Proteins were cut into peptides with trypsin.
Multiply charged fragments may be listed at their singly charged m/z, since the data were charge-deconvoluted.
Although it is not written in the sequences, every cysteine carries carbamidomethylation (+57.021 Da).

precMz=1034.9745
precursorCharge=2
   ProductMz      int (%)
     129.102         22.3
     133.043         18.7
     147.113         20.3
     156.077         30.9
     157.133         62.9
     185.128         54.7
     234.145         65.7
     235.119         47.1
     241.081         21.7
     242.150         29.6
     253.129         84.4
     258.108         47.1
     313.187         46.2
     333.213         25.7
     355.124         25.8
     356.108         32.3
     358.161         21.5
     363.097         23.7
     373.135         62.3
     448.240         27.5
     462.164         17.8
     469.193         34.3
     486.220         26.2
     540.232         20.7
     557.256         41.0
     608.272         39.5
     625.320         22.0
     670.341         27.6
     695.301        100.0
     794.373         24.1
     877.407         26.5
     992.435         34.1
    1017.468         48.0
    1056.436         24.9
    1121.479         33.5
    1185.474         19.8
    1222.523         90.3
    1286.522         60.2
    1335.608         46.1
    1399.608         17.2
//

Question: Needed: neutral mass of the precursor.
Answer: Computed: 2067.934 Da. Method: (m/z − 1.00728) × 2.

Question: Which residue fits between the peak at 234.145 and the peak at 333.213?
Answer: A residue mass of 99.068, that of valine (V), matches the observed gap of 99.068.

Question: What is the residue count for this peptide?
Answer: Residues: 18.

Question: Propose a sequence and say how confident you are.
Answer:
1) ALQEDLLTEDM[Oxidation]VSCDVSK (secure, 99%)

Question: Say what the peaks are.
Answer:
129.102 → y1-H2O
133.043 → imm(C(cam))
147.113 → y1
157.133 → a2
185.128 → b2
234.145 → y2
242.150 → int. LQ
258.108 → int. QE
313.187 → b3
333.213 → y3
355.124 → int. QED-H2O
358.161 → int. EDL
363.097 → int. SCD
373.135 → int. QED
448.240 → y4
462.164 → int. VSCD
486.220 → int. LQED
540.232 → b5-NH3
557.256 → b5
608.272 → y5
670.341 → b6
695.301 → y6
794.373 → y7
877.407 → y8-CH4SO
992.435 → y9-CH4SO
1056.436 → y9
1121.479 → y10-CH4SO
1185.474 → y10
1222.523 → y11-CH4SO
1286.522 → y11
1335.608 → y12-CH4SO
1399.608 → y12

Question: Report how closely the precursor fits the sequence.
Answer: The computed m/z is 1034.9743; the error is therefore +0.2 ppm.